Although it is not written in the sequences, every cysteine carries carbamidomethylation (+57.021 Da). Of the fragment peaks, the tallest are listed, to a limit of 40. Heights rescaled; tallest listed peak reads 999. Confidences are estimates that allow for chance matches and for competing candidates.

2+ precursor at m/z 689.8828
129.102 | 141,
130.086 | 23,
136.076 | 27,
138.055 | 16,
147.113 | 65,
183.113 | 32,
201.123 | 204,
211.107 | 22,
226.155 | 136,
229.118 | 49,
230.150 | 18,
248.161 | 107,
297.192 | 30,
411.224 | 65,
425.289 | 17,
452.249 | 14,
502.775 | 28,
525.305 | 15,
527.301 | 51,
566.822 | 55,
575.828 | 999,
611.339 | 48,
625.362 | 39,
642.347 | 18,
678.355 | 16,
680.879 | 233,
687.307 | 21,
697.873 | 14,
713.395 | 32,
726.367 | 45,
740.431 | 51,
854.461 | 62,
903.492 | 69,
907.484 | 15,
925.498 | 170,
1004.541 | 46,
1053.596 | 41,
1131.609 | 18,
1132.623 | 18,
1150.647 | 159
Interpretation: EVPKAKDTVYTK
Certainty: high, 99%
Molecular formula: C62H103N15O20; Matched intensity: 88%; Organism: Homo sapiens; Residues the ladder does not order: T8-V9
Peak labels:
575.828,y10²⁺
680.879,precursor-H2O²⁺
201.123,a2
925.498,y8
1150.647,y10
129.102,y1-H2O
226.155,int(PK)
248.161,y2
411.224,y3
147.113,y1
854.461,y7
566.822,y10-H2O²⁺
527.301,y9²⁺
229.118,b2
611.339,y5
726.367,y6
1053.596,y9
625.362,y11²⁺
297.192,int(PKA)
136.076,immonium Y
130.086,y1-NH3
211.107,b2-H2O
230.150,y2-H2O
1131.609,b10
425.289,int(PKAK)
907.484,y8-H2O
525.305,b5

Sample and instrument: Species: Homo sapiens. Tandem mass spectra were obtained by HCD.